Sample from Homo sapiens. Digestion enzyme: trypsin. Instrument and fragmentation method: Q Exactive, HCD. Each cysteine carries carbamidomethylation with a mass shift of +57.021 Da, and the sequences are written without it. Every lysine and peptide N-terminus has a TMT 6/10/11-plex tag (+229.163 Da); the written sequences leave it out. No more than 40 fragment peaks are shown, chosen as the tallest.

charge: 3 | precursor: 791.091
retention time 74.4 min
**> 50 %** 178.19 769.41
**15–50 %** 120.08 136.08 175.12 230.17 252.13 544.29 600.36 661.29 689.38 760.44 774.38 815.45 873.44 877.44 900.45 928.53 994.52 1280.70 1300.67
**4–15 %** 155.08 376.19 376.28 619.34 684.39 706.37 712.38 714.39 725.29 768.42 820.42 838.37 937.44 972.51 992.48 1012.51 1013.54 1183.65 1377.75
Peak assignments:
175.12 → y1
230.17 → tag ion
252.13 → int GPP
544.29 → b4
684.39 → a6
689.38 → y14^2
712.38 → b6
714.39 → y7
769.41 → b7
900.45 → y9
994.52 → b10
1013.54 → y10
1183.65 → y12
1280.70 → y13
1377.75 → y14
Peptide: GAQ(+0.98)GPAGPAGPPGLIGEQGISGPR
Probability: 0.85
Alternatives: other, 0.15
Mods: deamidation on Q3; Monoisotopic mass: 2370.2495 Da; Matched intensity: 39%; Measured neutral mass: 2370.251 Da; Order not fixed by the main ion series: G1-G4, P5-A6, P8-G10, G13-L14, G16-E17, Q18-P23